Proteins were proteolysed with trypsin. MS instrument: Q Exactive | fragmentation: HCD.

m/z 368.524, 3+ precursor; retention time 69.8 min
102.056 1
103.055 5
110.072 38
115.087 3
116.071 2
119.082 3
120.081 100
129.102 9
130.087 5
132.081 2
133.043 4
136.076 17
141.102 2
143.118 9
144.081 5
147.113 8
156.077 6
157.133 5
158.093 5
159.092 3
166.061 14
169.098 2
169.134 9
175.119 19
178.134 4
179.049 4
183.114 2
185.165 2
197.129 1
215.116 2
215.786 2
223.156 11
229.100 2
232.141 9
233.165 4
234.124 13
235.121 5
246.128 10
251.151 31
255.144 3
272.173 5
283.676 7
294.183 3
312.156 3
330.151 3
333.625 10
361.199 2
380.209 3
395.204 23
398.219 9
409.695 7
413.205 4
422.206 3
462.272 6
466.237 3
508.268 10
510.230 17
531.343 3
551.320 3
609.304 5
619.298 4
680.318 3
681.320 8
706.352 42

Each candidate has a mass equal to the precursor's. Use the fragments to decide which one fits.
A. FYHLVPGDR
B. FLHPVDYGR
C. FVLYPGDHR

B fits best. Totals of matched b and y ions: 1 for A, 8 for B and 1 for C.

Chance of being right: 0.99
Labelled peaks:
175.119,y1 +R
232.141,y2 +G
395.204,y3 +Y
510.230,y4 +D
609.304,y5 +V
706.352,y6 +P
422.206,y7^2+ +H
398.219,b3 +FLH
158.093,y1-17
215.116,y2-17
413.205,y7-18^2+
380.209,b3-18
233.165,a2
169.134,internal-PV-28
197.129,internal-PV
223.156,internal-LH-28
235.121,internal-HP
251.151,internal-LH
312.156,internal-PVD
110.072,immonium H
120.081,immonium F
136.076,immonium Y